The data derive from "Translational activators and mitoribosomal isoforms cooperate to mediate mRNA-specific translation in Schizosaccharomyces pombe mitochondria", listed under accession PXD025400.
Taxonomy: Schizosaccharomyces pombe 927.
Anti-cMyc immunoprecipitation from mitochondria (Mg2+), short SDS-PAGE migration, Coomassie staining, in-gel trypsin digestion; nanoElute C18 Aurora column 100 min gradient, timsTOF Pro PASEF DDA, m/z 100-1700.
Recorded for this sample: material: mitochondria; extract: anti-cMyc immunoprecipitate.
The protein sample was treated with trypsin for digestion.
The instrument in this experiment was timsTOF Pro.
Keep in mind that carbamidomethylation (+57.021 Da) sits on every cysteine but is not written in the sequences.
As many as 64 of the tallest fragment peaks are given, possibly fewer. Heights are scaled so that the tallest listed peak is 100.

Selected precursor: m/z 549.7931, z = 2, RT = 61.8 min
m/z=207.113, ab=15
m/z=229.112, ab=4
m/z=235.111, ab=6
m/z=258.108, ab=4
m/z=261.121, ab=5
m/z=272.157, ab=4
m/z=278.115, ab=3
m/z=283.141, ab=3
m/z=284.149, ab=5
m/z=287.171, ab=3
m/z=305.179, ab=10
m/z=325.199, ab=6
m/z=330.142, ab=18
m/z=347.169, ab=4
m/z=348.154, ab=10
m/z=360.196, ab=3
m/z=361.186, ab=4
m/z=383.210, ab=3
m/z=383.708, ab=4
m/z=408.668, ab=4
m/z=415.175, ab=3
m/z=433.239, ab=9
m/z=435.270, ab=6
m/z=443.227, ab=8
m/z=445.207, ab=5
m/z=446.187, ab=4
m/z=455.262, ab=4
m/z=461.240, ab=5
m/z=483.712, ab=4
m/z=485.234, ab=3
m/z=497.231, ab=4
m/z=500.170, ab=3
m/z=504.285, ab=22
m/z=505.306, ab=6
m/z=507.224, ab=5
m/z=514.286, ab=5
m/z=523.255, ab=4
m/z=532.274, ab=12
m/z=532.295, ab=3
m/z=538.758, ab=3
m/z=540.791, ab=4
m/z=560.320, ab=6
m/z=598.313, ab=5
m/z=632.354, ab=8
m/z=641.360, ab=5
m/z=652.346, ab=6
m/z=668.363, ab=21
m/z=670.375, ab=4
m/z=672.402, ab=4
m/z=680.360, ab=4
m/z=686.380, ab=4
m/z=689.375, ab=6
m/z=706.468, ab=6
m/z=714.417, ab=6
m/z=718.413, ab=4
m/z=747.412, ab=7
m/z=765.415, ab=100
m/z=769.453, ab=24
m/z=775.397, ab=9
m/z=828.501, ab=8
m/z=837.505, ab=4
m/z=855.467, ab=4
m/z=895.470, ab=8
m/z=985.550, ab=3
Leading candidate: SFVPYSIASK, probability 99%
Molecular formula: C52H79N11O15; Calculated monoisotopic mass: 1097.5757 Da; Error: -3.7 ppm; Matched intensity: 41%; Bonds covered: 5 of 9; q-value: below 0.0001; Protein: Calcium permeable stress-gated cation channel 1 (SPAC2G11.09, Q09809); Residues the ladder does not order: S1-F2, S6-I7, A8-K10
Fragment matches: 207.113 a2+, 235.111 b2+, 287.171 y3-H2O+, 305.179 y3+, 348.154 int(PYS), 383.210 y7++, 461.240 int(PYSI), 505.306 y5+, 532.274 int(PYSIA), 540.791 prec-H2O++, 668.363 y6+, 747.412 y7-H2O+, 765.415 y7+